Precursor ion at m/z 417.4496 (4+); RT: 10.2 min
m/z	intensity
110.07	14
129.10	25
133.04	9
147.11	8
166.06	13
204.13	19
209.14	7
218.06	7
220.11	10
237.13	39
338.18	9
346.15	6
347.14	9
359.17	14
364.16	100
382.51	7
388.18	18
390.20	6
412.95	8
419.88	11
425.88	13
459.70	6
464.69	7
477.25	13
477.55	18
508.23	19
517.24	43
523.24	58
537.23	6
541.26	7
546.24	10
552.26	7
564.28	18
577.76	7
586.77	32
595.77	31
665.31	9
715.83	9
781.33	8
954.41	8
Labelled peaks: 110.07 imm(H); 129.10 y1-H2O; 133.04 imm(C(cam)); 147.11 y1; 204.13 y2; 209.14 a2; 218.06 GC[+57.0215] internal; 237.13 b2; 338.18 b3; 346.15 y3-H2O; 347.14 y3-NH3; 364.16 y3; 412.95 prec-H2O++++; 459.70 y8++; 477.25 y4; 477.55 y13+++; 508.23 y9++; 523.24 y14+++; 552.26 b10++; 564.28 y5; 586.77 b11-H2O++; 595.77 b11++; 665.31 y12++; 715.83 y13++; 781.33 y7
Top candidate: VHTGEKPHGC[+57.0215]SIC[+57.0215]GK (secure)
Formula: C68H111N23O22S2 | Monoisotopic mass: 1665.7715 Da | Order not fixed by the main ion series: G4-K6, G9-C10

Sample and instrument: Sample details: run type: standard. Method used for fragmentation: HCD. Sample: chemically synthesised peptides.